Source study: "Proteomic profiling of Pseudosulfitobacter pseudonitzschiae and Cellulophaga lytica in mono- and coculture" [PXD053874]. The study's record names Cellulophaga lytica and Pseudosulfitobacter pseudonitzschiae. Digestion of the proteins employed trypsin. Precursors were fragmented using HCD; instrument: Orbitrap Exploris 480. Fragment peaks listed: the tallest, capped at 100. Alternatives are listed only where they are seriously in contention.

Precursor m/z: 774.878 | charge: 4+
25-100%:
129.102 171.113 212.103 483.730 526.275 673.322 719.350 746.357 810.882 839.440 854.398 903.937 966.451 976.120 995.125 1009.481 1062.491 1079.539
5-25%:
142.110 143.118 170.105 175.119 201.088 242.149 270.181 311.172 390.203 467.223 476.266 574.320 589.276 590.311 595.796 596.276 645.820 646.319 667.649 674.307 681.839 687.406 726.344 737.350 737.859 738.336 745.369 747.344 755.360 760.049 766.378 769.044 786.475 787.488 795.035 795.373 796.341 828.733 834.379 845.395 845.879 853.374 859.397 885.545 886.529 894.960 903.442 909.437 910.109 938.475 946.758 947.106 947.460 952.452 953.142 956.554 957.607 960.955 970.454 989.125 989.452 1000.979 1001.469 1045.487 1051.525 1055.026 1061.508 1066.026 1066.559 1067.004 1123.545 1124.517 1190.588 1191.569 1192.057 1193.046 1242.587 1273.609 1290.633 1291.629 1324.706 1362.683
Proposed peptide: LGAEELTHDIPNVSEEATKDLDENGMIR
Confidence: confident
Mods: none
Monoisotopic mass: 3095.4717 Da
Intensity explained: 69%
Backbone bonds with an ion: 24 of 27
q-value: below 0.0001
Protein match: DNA-directed RNA polymerase subunit beta (rpoB, F0RA30)
Assignments:
- 143.12: a2
- 171.11: b2
- 175.12: y1
- 201.09: int(AE)
- 212.10: int(PN)
- 242.15: b3
- 311.17: int(PNV)
- 467.22: int(LTHD)
- 476.27: y4
- 483.73: b9++
- 590.31: y5
- 595.80: y10++
- 645.82: b12++
- 646.32: y11++
- 673.32: y18+++
- 681.84: y12++
- 719.35: y6
- 737.35: y13-H2O++
- 746.36: y13++
- 795.04: y21+++
- 795.37: y21+++ M+1
- 810.88: y14++
- 828.73: y22+++
- 834.38: y7
- 845.40: y15-H2O++
- 845.88: y15-NH3++
- 854.40: y15++
- 859.40: b16-NH3++
- 903.44: b17++
- 903.94: y16++
- 909.44: y24+++
- 947.46: y8
- 952.45: y25+++
- 960.96: y17++
- 966.45: b9
- 976.12: y26+++
- 995.13: y27+++
- 1009.48: y18++
- 1062.49: y9
- 1066.03: y19++
- 1067.00: b20-NH3++
- 1079.54: b10
- 1123.55: y20++
- 1190.59: y10
- 1192.06: y21++
- 1242.59: y22++
- 1273.61: b12-NH3
- 1290.63: b12
- 1291.63: y11
- 1362.68: y12